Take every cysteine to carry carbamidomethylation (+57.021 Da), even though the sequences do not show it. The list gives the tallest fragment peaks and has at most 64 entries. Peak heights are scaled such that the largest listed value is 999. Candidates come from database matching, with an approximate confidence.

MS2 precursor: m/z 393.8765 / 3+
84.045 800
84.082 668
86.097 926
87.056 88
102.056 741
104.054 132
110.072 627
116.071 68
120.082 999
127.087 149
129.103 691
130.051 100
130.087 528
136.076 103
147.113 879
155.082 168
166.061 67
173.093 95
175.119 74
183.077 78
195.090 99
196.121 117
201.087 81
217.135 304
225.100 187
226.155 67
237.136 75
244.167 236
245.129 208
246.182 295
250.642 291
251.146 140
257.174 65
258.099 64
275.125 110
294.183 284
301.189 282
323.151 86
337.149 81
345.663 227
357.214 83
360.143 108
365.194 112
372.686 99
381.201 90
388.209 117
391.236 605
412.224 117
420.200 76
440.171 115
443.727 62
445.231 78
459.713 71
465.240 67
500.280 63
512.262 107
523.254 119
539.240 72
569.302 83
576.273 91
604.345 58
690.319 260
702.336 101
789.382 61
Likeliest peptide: LHHGMNVPFK - near certain
Monoisotopic mass: 1178.6019 Da
Matched intensity: 61%
Cleavages seen: 8 of 9
Source protein: Ragulator complex protein LAMTOR4 (LAMTOR4, F7AE84)
Protein positions: 204-213
Organism: Equus caballus
Measured neutral mass: 1178.608 Da
Annotated peaks: [(147.113, "y_1"), (294.183, "y_2"), (391.236, "y_3"), (196.121, "y_3(2+)"), (604.345, "y_5"), (465.240, "y_8(2+)"), (251.146, "b_2"), (388.209, "b_3"), (445.231, "b_4"), (576.273, "b_5"), (690.319, "b_6"), (345.663, "b_6(2+)"), (789.382, "b_7"), (443.727, "b_8(2+)"), (129.103, "y_1-H2O"), (130.087, "y_1-NH3"), (337.149, "b_6-NH3(2+)"), (195.090, "int HG"), (217.135, "int PF-CO"), (245.129, "int PF"), (275.125, "int HH"), (440.171, "int HGMN"), (84.082, "imm(K-NH3)"), (86.097, "imm(L/I)"), (87.056, "imm(N)"), (104.054, "imm(M)"), (110.072, "imm(H)"), (120.082, "imm(F)")]

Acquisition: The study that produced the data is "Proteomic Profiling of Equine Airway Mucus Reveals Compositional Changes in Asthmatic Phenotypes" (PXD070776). The sample was sourced from Equus caballus. Recorded for this sample: material: airway mucus from bronchoalveolar lavage fluid; extract: Alcian Blue precipitated mucus pellet, FASP tryptic digest. The peptides come from proteins digested with trypsin. Acquisition: HCD on Q Exactive HF.